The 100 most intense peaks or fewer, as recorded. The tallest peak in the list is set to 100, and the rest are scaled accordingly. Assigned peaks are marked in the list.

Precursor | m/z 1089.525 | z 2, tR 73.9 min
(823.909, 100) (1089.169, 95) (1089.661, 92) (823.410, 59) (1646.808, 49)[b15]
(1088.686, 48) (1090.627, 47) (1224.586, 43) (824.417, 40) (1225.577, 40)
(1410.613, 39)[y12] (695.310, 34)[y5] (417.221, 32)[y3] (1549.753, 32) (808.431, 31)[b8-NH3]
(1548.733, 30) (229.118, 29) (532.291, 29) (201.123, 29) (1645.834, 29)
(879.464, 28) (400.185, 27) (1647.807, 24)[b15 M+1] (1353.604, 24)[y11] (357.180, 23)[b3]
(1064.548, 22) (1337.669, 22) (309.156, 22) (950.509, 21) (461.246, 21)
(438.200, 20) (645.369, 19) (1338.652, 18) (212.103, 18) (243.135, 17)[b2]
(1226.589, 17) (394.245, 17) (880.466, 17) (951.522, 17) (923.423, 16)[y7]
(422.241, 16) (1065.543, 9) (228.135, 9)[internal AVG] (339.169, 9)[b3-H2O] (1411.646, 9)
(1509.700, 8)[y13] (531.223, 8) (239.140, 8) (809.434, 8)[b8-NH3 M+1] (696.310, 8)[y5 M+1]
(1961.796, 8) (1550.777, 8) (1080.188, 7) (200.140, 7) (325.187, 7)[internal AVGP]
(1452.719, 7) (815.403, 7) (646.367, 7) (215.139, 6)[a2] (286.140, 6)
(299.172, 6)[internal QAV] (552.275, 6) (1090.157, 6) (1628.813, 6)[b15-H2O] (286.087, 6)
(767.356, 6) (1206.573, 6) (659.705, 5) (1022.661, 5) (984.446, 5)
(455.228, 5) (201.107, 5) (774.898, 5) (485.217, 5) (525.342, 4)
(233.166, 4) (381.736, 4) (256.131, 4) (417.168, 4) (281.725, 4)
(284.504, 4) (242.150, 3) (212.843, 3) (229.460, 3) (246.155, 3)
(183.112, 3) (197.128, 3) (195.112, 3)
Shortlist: {"LENLQAVGPAFDLDYDQNR": "99%"}
Modified residues: none
Calculated monoisotopic mass: 2177.0389 Da
Share of listed intensity explained: 22%
Backbone bonds with an ion: 9 of 18
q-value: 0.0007
Measured neutral mass: 2177.035 Da
Residues the ladder does not order: L1-E2, L4-A6, P9-D12, L13-D14, Q17-R19

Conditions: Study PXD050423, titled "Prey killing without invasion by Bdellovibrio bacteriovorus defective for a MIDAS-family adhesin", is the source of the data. Sample conditions: organism: Escherichia coli prey with Bdellovibrio bacteriovorus predator; strain: B. bacteriovorus HD100 Δbd0875 on E. coli S17-1; material: empty bdelloplasts enriched by Percoll gradient; genotype: predator deletion of bd0875 (MIDAS adhesin). Proteolytic enzyme: trypsin. The spectra come from Q Exactive, and fragmentation was by HCD.